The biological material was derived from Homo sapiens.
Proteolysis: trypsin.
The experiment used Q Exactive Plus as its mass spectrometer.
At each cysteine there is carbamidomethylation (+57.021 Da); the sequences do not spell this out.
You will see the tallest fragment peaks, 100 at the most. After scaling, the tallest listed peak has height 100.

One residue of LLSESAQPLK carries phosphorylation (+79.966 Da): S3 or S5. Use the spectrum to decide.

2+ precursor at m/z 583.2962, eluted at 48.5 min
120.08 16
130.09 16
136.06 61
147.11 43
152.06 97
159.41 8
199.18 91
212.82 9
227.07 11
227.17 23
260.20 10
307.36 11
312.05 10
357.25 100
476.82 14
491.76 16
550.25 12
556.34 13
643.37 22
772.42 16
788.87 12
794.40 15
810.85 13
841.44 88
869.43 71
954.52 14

With the modification on S3 there is a fit to y6 at 643.37 and y7 at 772.42; with it on S5 there is not. Modification site S3, peptide LLS[Phospho]ESAQPLK.

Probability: 99%
Peak annotations: 130.09 y1-NH3, 147.11 y1, 199.18 a2, 227.17 b2, 260.20 y2, 357.25 y3, 556.34 y5, 643.37 y6, 772.42 y7, 841.44 y8-H3PO4, 954.52 y9-H3PO4